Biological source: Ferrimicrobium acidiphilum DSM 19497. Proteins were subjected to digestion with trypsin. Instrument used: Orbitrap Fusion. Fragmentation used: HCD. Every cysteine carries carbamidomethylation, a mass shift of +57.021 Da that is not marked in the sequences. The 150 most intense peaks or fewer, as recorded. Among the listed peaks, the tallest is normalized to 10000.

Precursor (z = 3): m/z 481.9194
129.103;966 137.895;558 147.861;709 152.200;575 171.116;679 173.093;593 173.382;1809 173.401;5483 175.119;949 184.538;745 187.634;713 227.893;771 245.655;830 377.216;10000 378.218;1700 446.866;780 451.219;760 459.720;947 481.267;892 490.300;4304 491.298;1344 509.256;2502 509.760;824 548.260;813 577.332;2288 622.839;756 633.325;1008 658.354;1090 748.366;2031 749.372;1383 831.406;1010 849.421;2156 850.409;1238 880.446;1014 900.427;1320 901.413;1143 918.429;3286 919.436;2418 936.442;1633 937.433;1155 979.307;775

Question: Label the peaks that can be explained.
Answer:
173.093 → a2+
175.119 → y1+
245.655 → y4++
377.216 → y3+
378.218 → y3+ 13C
490.300 → y4+
491.298 → y4+ 13C
509.256 → y9++
509.760 → y9++ 13C
577.332 → y5+
633.325 → b6-H2O+
748.366 → b7-H2O+
749.372 → b7-H2O+ 13C
849.421 → b8-H2O+
880.446 → y8+
936.442 → b9-H2O+

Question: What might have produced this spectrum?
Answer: EALLHSDTSITTR (high)

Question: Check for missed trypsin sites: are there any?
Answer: Missed cleavages: none.

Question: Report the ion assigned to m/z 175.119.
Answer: The peak at m/z 175.119 comes from y1+, that is, the last residue (R), charge 1+.